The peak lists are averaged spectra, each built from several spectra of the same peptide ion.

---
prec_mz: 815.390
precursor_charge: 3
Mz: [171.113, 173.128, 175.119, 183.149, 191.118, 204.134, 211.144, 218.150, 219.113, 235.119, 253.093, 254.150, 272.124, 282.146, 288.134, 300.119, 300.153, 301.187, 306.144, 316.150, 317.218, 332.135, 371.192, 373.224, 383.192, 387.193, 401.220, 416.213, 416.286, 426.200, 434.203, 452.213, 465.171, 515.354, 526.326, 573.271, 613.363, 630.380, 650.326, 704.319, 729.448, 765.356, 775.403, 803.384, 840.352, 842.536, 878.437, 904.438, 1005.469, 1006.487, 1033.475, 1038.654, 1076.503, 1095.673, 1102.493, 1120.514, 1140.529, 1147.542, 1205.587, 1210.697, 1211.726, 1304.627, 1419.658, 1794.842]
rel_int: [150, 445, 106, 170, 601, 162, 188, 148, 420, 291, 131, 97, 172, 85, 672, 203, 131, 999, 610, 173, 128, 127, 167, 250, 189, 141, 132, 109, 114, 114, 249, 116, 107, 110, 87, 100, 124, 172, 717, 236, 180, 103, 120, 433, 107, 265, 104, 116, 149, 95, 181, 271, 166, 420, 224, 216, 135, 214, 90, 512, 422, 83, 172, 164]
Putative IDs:
  RTEWMVTESLADFLDPHDPGK - very strong, 99%
Elemental formula: C108H162N28O35S | Theoretical neutral mass: 2443.1478 Da | Matched intensity: 35% | Protein: tRNA U34 carboxymethyltransferase (cmoB, P76291) | Position in protein: 285-305 | Taxon: Escherichia coli | Order taken from the database: R1-E3, L10-A11, P16-H17, G20-K21
Peak annotations: y_3+ at 301.187; y_6+ at 650.326; b_6+ at 803.384; b_5+ at 704.319; b_9-H2O+ at 1102.493; b_9+ at 1120.514; b_8+ at 1033.475; b_12+ at 1419.658; b_15+ at 1794.842; y_2+ at 204.134; a_8+ at 1005.469; b_3+ at 387.193; y_10+ at 1140.529; LAD internal at 300.153; a_6+ at 775.403; b_7+ at 904.438; y_4+ at 416.213; DPHD internal at 465.171; y_8+ at 878.437; y_7+ at 765.356; b_4+ at 573.271; a_8+ 13C at 1006.487; b_11+ at 1304.627

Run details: The sample under study is from Escherichia coli. Spectra were acquired by HCD fragmentation.